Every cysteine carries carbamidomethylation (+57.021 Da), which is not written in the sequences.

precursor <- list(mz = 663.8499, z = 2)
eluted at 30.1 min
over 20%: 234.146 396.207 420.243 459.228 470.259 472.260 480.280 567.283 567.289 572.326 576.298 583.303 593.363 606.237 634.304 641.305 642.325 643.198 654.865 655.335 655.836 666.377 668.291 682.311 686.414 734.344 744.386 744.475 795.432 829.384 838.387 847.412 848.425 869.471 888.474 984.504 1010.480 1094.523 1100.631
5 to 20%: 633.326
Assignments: p-NH3^2+ M+1 (655.836), b7 (847.412), p-NH3^2+ (655.335), y4 (480.280), b8 (1010.480), b6 (734.344), y7 (869.471), y8 (984.504), y5 (593.363)
Assignment: KDVDEFIYIGK 0.99
Modifications: none | Neutral mass: 1325.685 Da

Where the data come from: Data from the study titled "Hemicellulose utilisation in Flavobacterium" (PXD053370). The specimen is from Flavobacterium sp. F52. Conditions of this sample: strain: DSM2064 (UW101); material: whole cells; medium: minimal A medium with xyloglucan. For digestion, trypsin was used. The measurements were made on Orbitrap Fusion.